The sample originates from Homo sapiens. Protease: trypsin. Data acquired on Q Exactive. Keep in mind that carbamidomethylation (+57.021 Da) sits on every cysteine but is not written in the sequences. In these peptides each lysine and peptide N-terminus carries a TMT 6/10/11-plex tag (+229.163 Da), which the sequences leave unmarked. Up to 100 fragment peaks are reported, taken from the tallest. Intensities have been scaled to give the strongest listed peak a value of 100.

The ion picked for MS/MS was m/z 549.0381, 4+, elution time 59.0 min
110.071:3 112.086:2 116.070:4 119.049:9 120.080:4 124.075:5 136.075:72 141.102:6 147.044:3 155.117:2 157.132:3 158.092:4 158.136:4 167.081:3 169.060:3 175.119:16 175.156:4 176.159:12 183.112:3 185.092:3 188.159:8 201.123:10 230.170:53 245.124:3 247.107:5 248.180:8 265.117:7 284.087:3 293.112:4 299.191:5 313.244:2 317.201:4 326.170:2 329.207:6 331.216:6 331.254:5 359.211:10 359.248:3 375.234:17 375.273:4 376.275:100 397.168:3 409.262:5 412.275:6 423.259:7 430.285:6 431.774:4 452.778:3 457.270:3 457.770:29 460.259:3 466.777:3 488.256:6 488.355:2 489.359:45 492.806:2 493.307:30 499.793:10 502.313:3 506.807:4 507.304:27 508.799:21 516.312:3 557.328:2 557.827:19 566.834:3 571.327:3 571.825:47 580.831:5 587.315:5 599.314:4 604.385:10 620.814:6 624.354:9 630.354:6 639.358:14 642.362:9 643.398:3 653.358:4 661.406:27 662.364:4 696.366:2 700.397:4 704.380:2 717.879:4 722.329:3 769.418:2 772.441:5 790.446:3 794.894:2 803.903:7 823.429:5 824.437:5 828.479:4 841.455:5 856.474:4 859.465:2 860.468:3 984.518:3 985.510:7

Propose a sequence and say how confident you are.
- EEKS[Phospho]VEYEGDLK: 99%

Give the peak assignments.
136.08 (imm Y), 230.17 (whole tag), 265.12 (EY-CO internal), 293.11 (EY internal), 331.22 (a1), 359.21 (b1), 359.25 (y1-NH3), 376.28 (y1), 423.26 (b3²⁺), 457.77 (b4-H3PO4²⁺), 460.26 (a2), 488.26 (b2), 489.36 (y2), 507.30 (b5-H3PO4²⁺), 571.83 (b6-H3PO4²⁺), 604.39 (y3), 620.81 (b6²⁺), 643.40 (y4-H2O), 653.36 (b7-H3PO4²⁺), 661.41 (y4), 717.88 (b8-H3PO4²⁺), 772.44 (y5-H2O), 790.45 (y5), 803.90 (b10-H3PO4²⁺), 828.48 (b3-NH3)